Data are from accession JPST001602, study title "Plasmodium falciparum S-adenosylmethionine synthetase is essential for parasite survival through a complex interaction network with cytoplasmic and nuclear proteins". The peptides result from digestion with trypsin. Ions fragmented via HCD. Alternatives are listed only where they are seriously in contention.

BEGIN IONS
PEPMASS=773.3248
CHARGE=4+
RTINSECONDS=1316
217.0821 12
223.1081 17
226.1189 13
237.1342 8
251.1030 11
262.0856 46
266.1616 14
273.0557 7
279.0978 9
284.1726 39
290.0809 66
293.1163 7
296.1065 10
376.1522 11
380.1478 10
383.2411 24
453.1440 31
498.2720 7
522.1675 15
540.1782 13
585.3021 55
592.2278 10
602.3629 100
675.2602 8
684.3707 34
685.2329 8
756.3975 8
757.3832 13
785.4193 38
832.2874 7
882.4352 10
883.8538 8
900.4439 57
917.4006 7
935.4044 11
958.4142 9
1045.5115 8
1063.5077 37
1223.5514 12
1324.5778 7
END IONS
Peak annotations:
int. DT	217.0821
int. YS-CO	223.1081
int. VH	237.1342
int. YS	251.1030
a2	262.0856
y2-H2O	266.1616
int. YD	279.0978
y2	284.1726
b2	290.0809
int. EY	293.1163
int. PYD	376.1522
int. EYS	380.1478
y3	383.2411
b3	453.1440
y4	498.2720
b4-H2O	522.1675
b4	540.1782
y5	585.3021
int. PYDTD	592.2278
y6	684.3707
b5-H2O	685.2329
y7	785.4193
b6	832.2874
y8-H2O	882.4352
b14++	883.8538
y8	900.4439
y16++	958.4142
y9-H2O	1045.5115
y9	1063.5077
y10	1223.5514
y11	1324.5778
Call: C[Carbamidomethyl]EYSYETNKPYDTDTC[Carbamidomethyl]YDTVSDVHK (confidence 99%)
Modified residues: carbamidomethylation on C1 and carbamidomethylation on C16 | Theoretical neutral mass: 3089.2543 Da | Observed mass: 3089.270 Da | Order taken from the database: C1-E2, Y5-E6, T7-K9, P10-D14, H24-K25